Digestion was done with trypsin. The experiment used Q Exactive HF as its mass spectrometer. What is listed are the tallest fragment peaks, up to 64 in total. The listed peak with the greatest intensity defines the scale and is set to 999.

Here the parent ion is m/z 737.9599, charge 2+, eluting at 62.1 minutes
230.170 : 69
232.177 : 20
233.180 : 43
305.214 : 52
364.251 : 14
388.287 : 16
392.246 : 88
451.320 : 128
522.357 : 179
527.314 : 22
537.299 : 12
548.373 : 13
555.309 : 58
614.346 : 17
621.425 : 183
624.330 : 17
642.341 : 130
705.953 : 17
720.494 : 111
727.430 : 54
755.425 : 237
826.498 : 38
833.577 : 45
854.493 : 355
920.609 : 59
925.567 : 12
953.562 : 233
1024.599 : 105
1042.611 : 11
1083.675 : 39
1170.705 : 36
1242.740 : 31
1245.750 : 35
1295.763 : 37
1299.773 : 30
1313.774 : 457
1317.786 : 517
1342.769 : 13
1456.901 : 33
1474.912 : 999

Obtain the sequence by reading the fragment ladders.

From precursor m/z 737.9599 and charge 2+, the neutral mass comes to 1473.905 Da.

y ladder (C-terminus first), start = water + proton (19.018):
y1 451.320: +432.302 = K(+304.21)
y2 522.357: +71.037 = A
y3 621.425: +99.068 = V
y4 720.494: +99.069 = V
y5 833.577: +113.083 = L/I
y6 920.609: +87.032 = S
y7 1083.675: +163.066 = Y
Last y ion to whole peptide (MH+): 391.24 = S with the terminal +304.21

Series: b; read from: N-terminus; start: a proton (1.007):
b1 392.246: +391.239 = S with the terminal +304.21
b2 555.309: +163.063 = Y
b3 642.341: +87.032 = S
b4 755.425: +113.084 = L/I
b5 854.493: +99.068 = V
b6 953.562: +99.069 = V
b7 1024.599: +71.037 = A
Delta mass, final b ion to full peptide (MH+ minus water): 432.30 = K(+304.21)

The match is the peptide [TMTpro]-SYSLVVAK[TMTpro]. Its calculated mass is 1473.905 Da. Note that the steps do not separate L from I.

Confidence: 99%
Interpreted peaks: {"451.320": "y1 +K[TMTpro]", "522.357": "y2 +A", "621.425": "y3 +V", "720.494": "y4 +V", "833.577": "y5 +L", "920.609": "y6 +S", "1083.675": "y7 +Y", "392.246": "b1 +[TMTpro]-S", "555.309": "b2 +Y", "642.341": "b3 +S", "755.425": "b4 +L", "854.493": "b5 +V", "953.562": "b6 +V", "1024.599": "b7 +A", "537.299": "b2-H2O", "624.330": "b3-H2O", "364.251": "a1", "527.314": "a2", "614.346": "a3", "727.430": "a4", "826.498": "a5", "925.567": "a6", "1474.912": "precursor", "305.214": "tag ion"}